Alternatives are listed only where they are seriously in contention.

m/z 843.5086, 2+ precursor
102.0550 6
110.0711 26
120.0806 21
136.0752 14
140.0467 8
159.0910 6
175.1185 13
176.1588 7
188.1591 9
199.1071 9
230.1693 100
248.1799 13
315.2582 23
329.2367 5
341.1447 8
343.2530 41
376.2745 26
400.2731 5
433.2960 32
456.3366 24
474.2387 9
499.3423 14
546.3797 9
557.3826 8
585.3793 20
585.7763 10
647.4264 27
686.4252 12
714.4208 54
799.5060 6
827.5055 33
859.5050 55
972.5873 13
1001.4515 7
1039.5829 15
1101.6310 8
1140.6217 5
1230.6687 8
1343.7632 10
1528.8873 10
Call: (tmt)-LLEELPDTIGK(tmt) - confident, 99%
Mods: a TMT 6/10/11-plex tag on the N-terminus and a TMT 6/10/11-plex tag on K11
Formula: C71[13C]8H134N14[15N]2O23
Theoretical neutral mass: 1685.0017 Da
Error: +0.6 ppm
Backbone bonds with an ion: 9 of 10
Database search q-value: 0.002
Species: Nematostella vectensis
Neutral mass: 1685.003 Da
Peptide ends: one end was not made by the enzyme
Residues the ladder does not order: P6-D7
Annotation:
102.0550 6 immonium E
110.0711 26 ?
120.0806 21 ?
136.0752 14 ?
140.0467 8 ?
159.0910 6 ?
175.1185 13 ?
176.1588 7 ?
188.1591 9 ?
199.1071 9 ?
230.1693 100 intact tag
248.1799 13 ?
315.2582 23 a_1
329.2367 5 ?
341.1447 8 ?
343.2530 41 b_1
376.2745 26 y_1
400.2731 5 ?
433.2960 32 y_2
456.3366 24 b_2
474.2387 9 ?
499.3423 14 ?
546.3797 9 y_3
557.3826 8 a_3
585.3793 20 b_3
585.7763 10 ?
647.4264 27 y_4
686.4252 12 a_4
714.4208 54 b_4
799.5060 6 a_5
827.5055 33 b_5
859.5050 55 y_6
972.5873 13 y_7
1001.4515 7 ?
1039.5829 15 b_7
1101.6310 8 y_8
1140.6217 5 b_8
1230.6687 8 y_9
1343.7632 10 y_10
1528.8873 10 ?

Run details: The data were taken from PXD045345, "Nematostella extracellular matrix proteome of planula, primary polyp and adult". The sample analysed here came from Nematostella vectensis. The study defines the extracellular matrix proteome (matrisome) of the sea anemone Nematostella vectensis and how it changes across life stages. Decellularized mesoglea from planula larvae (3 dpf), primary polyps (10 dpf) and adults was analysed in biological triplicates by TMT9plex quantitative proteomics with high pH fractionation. Recorded for this sample: material: decellularized mesoglea (extracellular matrix). Digestion of the proteins employed trypsin. MS instrument: Q Exactive.